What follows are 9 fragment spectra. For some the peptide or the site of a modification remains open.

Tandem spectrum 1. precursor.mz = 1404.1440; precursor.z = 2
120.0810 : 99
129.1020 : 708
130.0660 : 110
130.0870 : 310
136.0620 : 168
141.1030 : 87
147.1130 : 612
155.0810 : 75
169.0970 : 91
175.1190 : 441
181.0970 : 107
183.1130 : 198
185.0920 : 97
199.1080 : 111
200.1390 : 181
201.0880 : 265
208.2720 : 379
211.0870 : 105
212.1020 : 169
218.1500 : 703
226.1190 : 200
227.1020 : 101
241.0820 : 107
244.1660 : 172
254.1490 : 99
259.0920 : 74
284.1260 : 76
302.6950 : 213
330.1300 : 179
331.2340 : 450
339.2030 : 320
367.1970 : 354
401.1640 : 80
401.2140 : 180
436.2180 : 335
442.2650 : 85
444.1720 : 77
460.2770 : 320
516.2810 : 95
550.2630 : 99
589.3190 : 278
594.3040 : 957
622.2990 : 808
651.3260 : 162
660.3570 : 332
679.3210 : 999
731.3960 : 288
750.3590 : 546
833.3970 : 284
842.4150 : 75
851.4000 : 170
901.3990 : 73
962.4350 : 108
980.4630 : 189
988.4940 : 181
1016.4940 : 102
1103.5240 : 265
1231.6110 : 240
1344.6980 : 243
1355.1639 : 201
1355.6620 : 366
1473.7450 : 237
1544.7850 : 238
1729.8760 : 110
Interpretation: (pyro)-QAALS(ph)WGATEGQAELKDEQAAEEIAK [medium]; alternatively (pyro)-QAALSWGAT(ph)EGQAELKDEQAAEEIAK [very low]
Fragment ions (first sequence):
* 129.1020 = y1-H2O
* 130.0870 = y1-NH3
* 147.1130 = y1
* 155.0810 = a2
* 200.1390 = y2-H2O
* 201.0880 = AE internal
* 218.1500 = y2
* 226.1190 = a3
* 241.0820 = EE-H2O internal
* 259.0920 = EE internal
* 330.1300 = AEE internal
* 331.2340 = y3
* 339.2030 = a4
* 367.1970 = b4
* 401.1640 = AAEE internal
* 436.2180 = b5-H3PO4
* 442.2650 = y4-H2O
* 444.1720 = DEQA internal
* 460.2770 = y4
* 589.3190 = y5
* 622.2990 = b6-H3PO4
* 660.3570 = y6
* 679.3210 = b7-H3PO4
* 731.3960 = y7
* 750.3590 = b8-H3PO4
* 851.4000 = b9-H3PO4
* 901.3990 = b17-H2O^2
* 988.4940 = y9
* 1103.5240 = y10
* 1231.6110 = y11
* 1344.6980 = y12
* 1355.1639 = p-H3PO4^2
* 1355.6620 = p-H3PO4^2 isotope
* 1473.7450 = y13
* 1544.7850 = y14
* 1729.8760 = y16

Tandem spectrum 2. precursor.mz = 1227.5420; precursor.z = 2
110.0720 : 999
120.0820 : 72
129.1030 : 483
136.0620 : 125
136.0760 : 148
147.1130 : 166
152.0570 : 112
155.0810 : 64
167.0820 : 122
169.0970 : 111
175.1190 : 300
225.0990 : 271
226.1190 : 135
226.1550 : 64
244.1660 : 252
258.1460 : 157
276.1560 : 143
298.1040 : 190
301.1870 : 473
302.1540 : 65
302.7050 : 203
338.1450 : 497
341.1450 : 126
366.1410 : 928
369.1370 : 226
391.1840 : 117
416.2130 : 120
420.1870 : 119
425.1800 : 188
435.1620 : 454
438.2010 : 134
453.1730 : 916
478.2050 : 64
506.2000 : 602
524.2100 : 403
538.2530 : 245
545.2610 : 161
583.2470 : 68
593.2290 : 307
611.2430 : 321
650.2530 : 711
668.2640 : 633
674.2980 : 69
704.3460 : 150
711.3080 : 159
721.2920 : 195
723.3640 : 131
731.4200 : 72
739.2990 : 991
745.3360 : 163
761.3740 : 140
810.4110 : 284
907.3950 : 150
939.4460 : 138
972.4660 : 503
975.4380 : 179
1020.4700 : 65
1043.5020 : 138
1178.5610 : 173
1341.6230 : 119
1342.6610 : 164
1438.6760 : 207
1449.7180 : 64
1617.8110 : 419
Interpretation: (ac)-ADHSASGAPALST(ph)NIESGKFDEK [low]; alternatively (ac)-ADHSASGAPALS(ph)TNIESGKFDEK [low]
Fragment ions (first sequence):
* 110.0720 = immonium H
* 120.0820 = immonium F
* 129.1030 = y1-H2O
* 147.1130 = y1
* 169.0970 = AP internal
* 225.0990 = HS internal
* 226.1190 = GAP internal
* 258.1460 = y2-H2O
* 276.1560 = y2
* 338.1450 = a3
* 366.1410 = b3
* 391.1840 = y3
* 425.1800 = a4
* 435.1620 = b4-H2O
* 453.1730 = b4
* 506.2000 = b5-H2O
* 524.2100 = b5
* 538.2530 = y4
* 545.2610 = b12-H2O^2
* 583.2470 = a6
* 593.2290 = b6-H2O
* 611.2430 = b6
* 650.2530 = b7-H2O
* 668.2640 = b7
* 674.2980 = y11^2
* 711.3080 = a8
* 721.2920 = b8-H2O
* 723.3640 = y6
* 739.2990 = b8
* 810.4110 = y7
* 907.3950 = b10
* 939.4460 = y8
* 1020.4700 = b11
* 1178.5610 = p-H3PO4^2
* 1449.7180 = y13-H3PO4
* 1617.8110 = y15-H3PO4

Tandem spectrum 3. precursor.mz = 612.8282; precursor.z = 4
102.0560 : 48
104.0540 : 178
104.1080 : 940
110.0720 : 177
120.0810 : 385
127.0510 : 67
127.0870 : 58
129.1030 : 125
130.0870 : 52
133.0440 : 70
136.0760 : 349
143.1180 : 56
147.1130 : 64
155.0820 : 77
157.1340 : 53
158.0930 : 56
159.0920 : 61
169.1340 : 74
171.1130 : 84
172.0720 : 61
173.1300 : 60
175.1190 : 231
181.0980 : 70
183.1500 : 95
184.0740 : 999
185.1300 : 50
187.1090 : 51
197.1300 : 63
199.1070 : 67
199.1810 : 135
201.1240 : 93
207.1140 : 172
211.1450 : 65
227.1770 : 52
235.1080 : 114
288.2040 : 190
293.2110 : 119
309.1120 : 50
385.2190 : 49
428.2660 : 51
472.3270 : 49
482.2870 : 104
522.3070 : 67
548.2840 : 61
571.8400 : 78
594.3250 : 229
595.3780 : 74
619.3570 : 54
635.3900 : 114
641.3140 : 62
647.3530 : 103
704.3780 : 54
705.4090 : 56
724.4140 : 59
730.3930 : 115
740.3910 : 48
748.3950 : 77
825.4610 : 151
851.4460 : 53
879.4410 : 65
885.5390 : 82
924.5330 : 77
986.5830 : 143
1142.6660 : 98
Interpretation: LRDYVTMC(cam)GPLGVTHLLLFSR [high]
Fragment ions:
* 104.0540 = immonium M
* 110.0720 = immonium H
* 120.0810 = immonium F
* 127.0870 = b2-NH3^2
* 133.0440 = immonium C(cam)
* 136.0760 = immonium Y
* 158.0930 = y1-NH3
* 175.1190 = y1
* 385.2190 = b3
* 522.3070 = y4
* 548.2840 = b4
* 571.8400 = y10^2
* 619.3570 = a5
* 635.3900 = y5
* 647.3530 = b5
* 705.4090 = y13^2
* 730.3930 = b6-H2O
* 748.3950 = b6
* 851.4460 = a7
* 879.4410 = b7
* 885.5390 = y7
* 986.5830 = y8
* 1142.6660 = y10

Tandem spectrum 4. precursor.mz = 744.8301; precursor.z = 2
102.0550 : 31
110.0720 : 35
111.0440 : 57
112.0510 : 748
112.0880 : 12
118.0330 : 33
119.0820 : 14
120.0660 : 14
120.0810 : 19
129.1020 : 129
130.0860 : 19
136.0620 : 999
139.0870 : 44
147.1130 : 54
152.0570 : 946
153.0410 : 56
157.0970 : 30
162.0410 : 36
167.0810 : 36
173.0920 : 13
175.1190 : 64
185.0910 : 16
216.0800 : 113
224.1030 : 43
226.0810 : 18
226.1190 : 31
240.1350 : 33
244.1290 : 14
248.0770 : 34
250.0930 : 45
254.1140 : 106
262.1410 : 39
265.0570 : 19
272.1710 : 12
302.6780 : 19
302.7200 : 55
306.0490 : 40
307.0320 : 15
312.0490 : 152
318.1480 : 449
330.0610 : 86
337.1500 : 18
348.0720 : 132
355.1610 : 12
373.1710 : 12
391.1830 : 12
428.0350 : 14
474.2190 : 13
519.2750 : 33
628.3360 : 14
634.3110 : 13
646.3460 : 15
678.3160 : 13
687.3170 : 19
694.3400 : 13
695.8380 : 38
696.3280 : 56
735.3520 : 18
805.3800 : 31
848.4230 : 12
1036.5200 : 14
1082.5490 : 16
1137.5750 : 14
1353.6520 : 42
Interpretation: S(ph)PSTSTITDKEDK [fairly high]
Fragment ions:
* 102.0550 = immonium E
* 129.1020 = y1-H2O
* 130.0860 = y1-NH3
* 147.1130 = y1
* 167.0810 = b2-H3PO4
* 244.1290 = y2-H2O
* 254.1140 = b3-H3PO4
* 262.1410 = y2
* 265.0570 = b2
* 355.1610 = b4-H3PO4
* 373.1710 = y3-H2O
* 391.1830 = y3
* 519.2750 = y4
* 634.3110 = y5
* 695.8380 = p-H3PO4^2
* 735.3520 = y6
* 848.4230 = y7
* 1036.5200 = y9
* 1137.5750 = y10

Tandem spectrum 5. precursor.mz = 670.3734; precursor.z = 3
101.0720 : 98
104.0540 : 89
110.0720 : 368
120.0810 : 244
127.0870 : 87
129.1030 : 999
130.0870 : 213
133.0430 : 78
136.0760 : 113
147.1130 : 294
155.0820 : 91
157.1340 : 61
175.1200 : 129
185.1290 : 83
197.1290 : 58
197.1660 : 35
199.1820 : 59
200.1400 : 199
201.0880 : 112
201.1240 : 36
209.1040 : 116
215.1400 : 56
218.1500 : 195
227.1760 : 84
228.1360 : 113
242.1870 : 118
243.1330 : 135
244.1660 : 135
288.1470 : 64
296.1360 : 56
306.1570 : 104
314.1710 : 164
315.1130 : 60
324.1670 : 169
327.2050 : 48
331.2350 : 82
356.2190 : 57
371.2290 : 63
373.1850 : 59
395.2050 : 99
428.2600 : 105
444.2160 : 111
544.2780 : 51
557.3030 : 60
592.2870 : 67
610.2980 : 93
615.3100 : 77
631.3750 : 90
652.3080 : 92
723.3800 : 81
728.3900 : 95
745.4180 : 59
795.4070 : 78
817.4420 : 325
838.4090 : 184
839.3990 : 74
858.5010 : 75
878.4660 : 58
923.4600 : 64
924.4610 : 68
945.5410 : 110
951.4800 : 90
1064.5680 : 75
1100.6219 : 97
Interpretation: VSHASQIDILKGESAAALAK [high]
Fragment ions:
* 101.0720 = immonium Q
* 110.0720 = immonium H
* 129.1030 = y1-H2O
* 130.0870 = y1-NH3
* 147.1130 = y1
* 200.1400 = y2-H2O
* 201.1240 = y2-NH3
* 218.1500 = y2
* 296.1360 = SHA internal
* 306.1570 = b3-H2O
* 324.1670 = b3
* 327.2050 = AAAL internal
* 331.2350 = y3
* 395.2050 = b4
* 592.2870 = b6-H2O
* 610.2980 = b6
* 631.3750 = y7
* 723.3800 = b7
* 817.4420 = y9
* 838.4090 = b8
* 945.5410 = y10
* 951.4800 = b9
* 1064.5680 = b10

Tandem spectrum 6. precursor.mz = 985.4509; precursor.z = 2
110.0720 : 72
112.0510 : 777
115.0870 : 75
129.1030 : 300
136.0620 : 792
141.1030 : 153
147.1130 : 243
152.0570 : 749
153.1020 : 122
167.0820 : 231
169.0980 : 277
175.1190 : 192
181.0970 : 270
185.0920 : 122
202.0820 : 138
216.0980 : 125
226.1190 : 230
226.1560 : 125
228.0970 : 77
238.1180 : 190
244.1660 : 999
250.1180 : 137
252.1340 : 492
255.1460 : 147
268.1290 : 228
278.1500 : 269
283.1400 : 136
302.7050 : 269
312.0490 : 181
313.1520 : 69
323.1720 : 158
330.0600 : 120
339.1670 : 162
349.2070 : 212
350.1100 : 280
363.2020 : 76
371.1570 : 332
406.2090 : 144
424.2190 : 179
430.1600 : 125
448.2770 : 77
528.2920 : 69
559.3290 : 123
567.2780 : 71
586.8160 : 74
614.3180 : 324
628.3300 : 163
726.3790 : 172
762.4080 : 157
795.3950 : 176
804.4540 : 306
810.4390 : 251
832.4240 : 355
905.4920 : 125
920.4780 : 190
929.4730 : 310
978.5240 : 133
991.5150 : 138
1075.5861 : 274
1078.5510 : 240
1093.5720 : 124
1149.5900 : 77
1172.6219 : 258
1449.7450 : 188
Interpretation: S(ph)NVPAGSGAASASASTSLAQR [medium]; alternatively SNVPAGS(ph)GAASASASTSLAQR [very low]
Fragment ions (first sequence):
* 175.1190 = y1
* 283.1400 = b3-H3PO4
* 762.4080 = y7
* 795.3950 = y18^2
* 920.4780 = y9
* 991.5150 = y10
* 1078.5510 = y11
* 1149.5900 = y12

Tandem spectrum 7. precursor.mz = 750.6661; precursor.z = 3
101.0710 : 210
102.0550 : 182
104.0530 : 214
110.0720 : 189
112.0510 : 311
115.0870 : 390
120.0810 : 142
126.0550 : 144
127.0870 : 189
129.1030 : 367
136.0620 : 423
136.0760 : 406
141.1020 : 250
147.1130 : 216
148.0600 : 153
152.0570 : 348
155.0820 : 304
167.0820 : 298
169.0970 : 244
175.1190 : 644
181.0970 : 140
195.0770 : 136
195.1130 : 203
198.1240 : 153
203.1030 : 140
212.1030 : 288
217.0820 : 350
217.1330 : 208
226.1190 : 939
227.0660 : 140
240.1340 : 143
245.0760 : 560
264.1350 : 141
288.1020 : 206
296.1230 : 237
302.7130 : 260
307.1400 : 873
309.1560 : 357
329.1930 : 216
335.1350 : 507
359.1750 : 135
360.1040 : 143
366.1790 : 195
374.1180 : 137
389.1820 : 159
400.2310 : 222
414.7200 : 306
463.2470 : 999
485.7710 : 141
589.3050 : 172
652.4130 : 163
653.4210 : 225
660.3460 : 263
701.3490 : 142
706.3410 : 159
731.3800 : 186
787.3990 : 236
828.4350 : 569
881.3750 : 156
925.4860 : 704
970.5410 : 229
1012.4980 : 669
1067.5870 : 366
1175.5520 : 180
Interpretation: S(ph)SMVGPPNPQYPQQQMPQR [low]; alternatively SS(ph)MVGPPNPQYPQQQMPQR [very low]; alternatively SSMVGPPNPQY(ph)PQQQMPQR [very low]
Fragment ions (first sequence):
* 101.0710 = immonium Q
* 104.0530 = immonium M
* 136.0760 = immonium Y
* 175.1190 = y1
* 288.1020 = b3-H3PO4
* 400.2310 = y3
* 1012.4980 = y8
* 1175.5520 = y9

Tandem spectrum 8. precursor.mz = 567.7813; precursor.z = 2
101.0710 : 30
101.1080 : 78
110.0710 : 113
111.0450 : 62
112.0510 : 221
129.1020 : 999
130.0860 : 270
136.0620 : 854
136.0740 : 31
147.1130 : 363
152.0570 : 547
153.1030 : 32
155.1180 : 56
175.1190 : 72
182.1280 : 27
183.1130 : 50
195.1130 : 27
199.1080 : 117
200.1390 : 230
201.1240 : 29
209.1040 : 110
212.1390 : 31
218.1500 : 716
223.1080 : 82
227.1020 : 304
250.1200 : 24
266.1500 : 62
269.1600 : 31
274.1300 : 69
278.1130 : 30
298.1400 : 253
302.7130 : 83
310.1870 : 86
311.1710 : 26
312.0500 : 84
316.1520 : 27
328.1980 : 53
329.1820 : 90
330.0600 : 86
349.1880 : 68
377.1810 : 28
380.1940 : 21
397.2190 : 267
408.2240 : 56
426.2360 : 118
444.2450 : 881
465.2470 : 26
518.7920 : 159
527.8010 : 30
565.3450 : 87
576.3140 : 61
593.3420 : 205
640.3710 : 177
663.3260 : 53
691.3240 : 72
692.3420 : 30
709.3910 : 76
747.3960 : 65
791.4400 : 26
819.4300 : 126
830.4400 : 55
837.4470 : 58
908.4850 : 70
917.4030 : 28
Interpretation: KAQS(ph)PVPEAK [high]
Fragment ions:
* 101.0710 = immonium Q
* 101.1080 = a1
* 129.1020 = y1-H2O
* 130.0860 = y1-NH3
* 147.1130 = y1
* 182.1280 = b2-H2O
* 183.1130 = b2-NH3
* 199.1080 = PE-CO internal
* 200.1390 = b2
* 201.1240 = y2-NH3
* 218.1500 = y2
* 227.1020 = PE internal
* 298.1400 = PEA internal
* 310.1870 = b3-H2O
* 311.1710 = b3-NH3
* 328.1980 = b3
* 329.1820 = y3-H2O
* 397.2190 = b4-H3PO4
* 426.2360 = y4-H2O
* 444.2450 = y4
* 518.7920 = p-H3PO4^2
* 593.3420 = b6-H3PO4
* 640.3710 = y6
* 663.3260 = a6
* 691.3240 = b6
* 709.3910 = y7-H3PO4
* 819.4300 = b8-H3PO4
* 837.4470 = y8-H3PO4
* 908.4850 = y9-H3PO4

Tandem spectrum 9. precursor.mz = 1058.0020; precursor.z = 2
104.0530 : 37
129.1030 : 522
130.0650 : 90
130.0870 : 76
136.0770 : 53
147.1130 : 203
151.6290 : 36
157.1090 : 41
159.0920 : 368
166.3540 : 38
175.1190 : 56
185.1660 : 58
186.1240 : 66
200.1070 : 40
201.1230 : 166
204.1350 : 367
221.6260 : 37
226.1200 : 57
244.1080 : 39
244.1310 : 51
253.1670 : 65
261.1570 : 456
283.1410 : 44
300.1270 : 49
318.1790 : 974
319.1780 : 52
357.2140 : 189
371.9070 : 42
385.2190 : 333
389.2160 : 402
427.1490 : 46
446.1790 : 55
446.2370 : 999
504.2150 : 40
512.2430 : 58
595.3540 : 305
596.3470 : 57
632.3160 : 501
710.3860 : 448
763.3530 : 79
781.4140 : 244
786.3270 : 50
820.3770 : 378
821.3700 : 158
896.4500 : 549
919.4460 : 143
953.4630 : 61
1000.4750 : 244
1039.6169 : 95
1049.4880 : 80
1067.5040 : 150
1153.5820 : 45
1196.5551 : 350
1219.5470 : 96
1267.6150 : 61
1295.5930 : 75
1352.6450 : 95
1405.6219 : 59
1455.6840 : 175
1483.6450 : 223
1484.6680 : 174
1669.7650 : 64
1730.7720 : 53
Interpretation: DLRPLDADGNEVGMWGAGGGK [high]
Fragment ions:
* 104.0530 = immonium M
* 129.1030 = y1-H2O
* 130.0870 = y1-NH3
* 147.1130 = y1
* 159.0920 = immonium W
* 186.1240 = y2-H2O
* 201.1230 = a2
* 204.1350 = y2
* 244.1080 = WG internal
* 244.1310 = y3-NH3
* 261.1570 = y3
* 318.1790 = y4
* 385.2190 = b3
* 389.2160 = y5
* 446.2370 = y6
* 595.3540 = b5
* 632.3160 = y7
* 710.3860 = b6
* 763.3530 = y8
* 781.4140 = b7
* 820.3770 = y9
* 896.4500 = b8
* 919.4460 = y10
* 953.4630 = b9
* 1000.4750 = y20^2
* 1049.4880 = p-NH3^2
* 1067.5040 = b10
* 1196.5551 = b11
* 1219.5470 = y13
* 1352.6450 = b13
* 1405.6219 = y15
* 1669.7650 = b15
* 1730.7720 = y18

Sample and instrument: Taxonomy: Neurospora crassa. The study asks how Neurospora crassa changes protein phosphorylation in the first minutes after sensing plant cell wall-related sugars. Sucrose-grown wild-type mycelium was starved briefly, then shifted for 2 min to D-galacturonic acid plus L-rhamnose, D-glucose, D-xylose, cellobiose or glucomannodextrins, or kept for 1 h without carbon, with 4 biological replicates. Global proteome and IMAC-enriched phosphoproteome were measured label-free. The enzyme used for digestion was trypsin. Recorded on Q Exactive.